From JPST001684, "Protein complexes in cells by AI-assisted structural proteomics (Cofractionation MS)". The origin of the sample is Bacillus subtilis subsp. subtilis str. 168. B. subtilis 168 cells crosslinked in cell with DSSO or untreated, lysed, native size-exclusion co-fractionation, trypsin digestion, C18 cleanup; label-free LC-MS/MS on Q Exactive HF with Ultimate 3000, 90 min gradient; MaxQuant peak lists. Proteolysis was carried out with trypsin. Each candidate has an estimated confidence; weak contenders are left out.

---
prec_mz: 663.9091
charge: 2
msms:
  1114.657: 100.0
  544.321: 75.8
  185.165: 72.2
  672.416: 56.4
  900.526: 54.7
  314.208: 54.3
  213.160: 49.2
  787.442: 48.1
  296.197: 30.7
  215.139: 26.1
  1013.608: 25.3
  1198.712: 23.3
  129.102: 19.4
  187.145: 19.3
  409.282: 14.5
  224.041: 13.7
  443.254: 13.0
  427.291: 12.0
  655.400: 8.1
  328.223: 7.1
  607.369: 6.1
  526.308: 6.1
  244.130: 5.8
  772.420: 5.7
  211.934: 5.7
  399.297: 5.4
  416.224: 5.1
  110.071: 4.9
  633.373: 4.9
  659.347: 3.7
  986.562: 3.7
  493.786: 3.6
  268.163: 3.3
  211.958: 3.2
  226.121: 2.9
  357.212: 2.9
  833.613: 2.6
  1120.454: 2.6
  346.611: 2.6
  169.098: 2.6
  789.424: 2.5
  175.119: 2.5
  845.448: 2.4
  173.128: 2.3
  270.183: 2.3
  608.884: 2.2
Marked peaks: 1114.657 = y10, 544.321 = y5, 185.165 = a2, 672.416 = y6, 900.526 = y8, 314.208 = b3, 213.160 = b2, 787.442 = y7, 296.197 = b3-H2O, 215.139 = int(TL), 1013.608 = y9, 129.102 = y1-H2O, 187.145 = int(TL-CO), 409.282 = b4-H2O, 443.254 = int(TLLD), 427.291 = b4, 655.400 = b6, 328.223 = int(TLL), 607.369 = y11(2+), 526.308 = y5-H2O, 244.130 = int(DK), 399.297 = a4, 357.212 = int(LDK)
Rank 1: IVTLLDKPSGRK
Posterior probability: 0.99
Mods: none
Chemical formula: C59H107N17O17
Calculated monoisotopic mass: 1325.8031 Da
Share of listed intensity explained: 87%
Cleavages seen: 7 of 11
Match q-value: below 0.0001
From protein: Hypoxanthine-guanine phosphoribosyltransferase (hprT, P37472)
Residues: 125-136
Protein's organism: Bacillus subtilis
Order not shown by the fragments: P8-K12